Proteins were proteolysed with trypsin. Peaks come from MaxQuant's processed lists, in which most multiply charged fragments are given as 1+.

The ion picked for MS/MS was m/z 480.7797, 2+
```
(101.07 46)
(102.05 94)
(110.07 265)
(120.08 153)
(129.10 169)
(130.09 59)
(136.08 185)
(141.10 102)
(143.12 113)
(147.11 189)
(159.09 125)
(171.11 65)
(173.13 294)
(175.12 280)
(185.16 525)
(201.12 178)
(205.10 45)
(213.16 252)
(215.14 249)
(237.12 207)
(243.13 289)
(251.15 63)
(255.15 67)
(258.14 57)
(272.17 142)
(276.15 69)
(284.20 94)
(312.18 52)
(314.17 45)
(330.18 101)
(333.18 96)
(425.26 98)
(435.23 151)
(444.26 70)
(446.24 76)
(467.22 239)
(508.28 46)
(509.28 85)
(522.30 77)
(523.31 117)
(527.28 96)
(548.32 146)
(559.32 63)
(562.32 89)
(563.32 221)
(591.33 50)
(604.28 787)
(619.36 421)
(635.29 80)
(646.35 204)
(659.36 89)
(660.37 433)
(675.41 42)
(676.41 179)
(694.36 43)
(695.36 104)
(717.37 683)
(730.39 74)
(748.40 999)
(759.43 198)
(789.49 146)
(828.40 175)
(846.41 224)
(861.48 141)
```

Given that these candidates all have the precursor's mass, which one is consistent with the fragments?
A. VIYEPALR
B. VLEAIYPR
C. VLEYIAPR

Option: B; peptide: VLEAIYPR. Number of matched b and y ions: 4 for A, 8 for B and 6 for C.

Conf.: very high
Marked peaks: y6 at 748.40 | a2 at 185.16 | y5 at 619.36 | y1 at 175.12 | b2 at 213.16 | imm. Y at 136.08 | y3 at 435.23 | y4 at 548.32 | y2 at 272.17 | y7 at 861.48 | imm. E at 102.05 | y6-H2O at 730.39 | y2-NH3 at 255.15 | int. LEA at 314.17